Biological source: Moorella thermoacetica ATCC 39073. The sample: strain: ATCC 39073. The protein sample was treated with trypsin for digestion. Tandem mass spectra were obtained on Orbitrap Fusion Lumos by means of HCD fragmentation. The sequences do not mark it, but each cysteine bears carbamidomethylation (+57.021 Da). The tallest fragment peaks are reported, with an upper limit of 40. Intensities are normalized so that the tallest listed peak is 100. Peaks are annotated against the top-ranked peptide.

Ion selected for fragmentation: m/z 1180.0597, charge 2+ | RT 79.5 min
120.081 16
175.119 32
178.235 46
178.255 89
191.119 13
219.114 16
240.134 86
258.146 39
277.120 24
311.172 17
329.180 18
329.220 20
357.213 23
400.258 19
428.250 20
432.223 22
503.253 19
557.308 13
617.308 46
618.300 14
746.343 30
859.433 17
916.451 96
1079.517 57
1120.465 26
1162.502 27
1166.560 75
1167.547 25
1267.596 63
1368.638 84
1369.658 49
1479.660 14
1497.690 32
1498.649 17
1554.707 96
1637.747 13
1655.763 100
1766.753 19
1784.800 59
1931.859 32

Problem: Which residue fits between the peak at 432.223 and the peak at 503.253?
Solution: The gap equals 71.030 and corresponds to alanine (A), which has a residue mass of 71.037.

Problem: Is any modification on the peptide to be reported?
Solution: No modifications to list.

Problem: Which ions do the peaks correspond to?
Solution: 175.119: y1+ +R | 432.223: y3+ +QE | 503.253: y4+ +A | 617.308: y5+ +N | 746.343: y6+ +E | 859.433: y7+ +L | 916.451: y8+ +G | 1079.517: y9+ +Y | 1166.560: y10+ +S | 1267.596: y11+ +T | 1368.638: y12+ +T | 1497.690: y13+ +E | 1554.707: y14+ +G | 1655.763: y15+ +T | 1784.800: y16+ +E | 1931.859: y17+ +F | 258.146: b3+ +GSL | 357.213: b4+ +V | 428.250: b5+ +A | 1479.660: y13-H2O+ | 1637.747: y15-H2O+ | 1766.753: y16-H2O+ | 240.134: b3-H2O+ | 557.308: b6-H2O+ | 329.220: a4+ | 400.258: a5+ | 191.119: AF-CO internal | 219.114: AF internal | 277.120: FE internal | 120.081: imm. F

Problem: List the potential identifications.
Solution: GSLVAFETGETTSYGLENAQER - 0.99

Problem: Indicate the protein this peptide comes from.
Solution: Large ribosomal subunit assembly factor BipA (bipA, Q2RH95), residues 486 to 507 (other genes whose proteins hold it: 1).

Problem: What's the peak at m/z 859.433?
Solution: The signal at m/z 859.433 is annotated y7+: the last 7 residues (LENAQER), charge 1+.

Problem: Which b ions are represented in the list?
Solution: b3, b4 and b5.

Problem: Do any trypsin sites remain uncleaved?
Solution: It has none.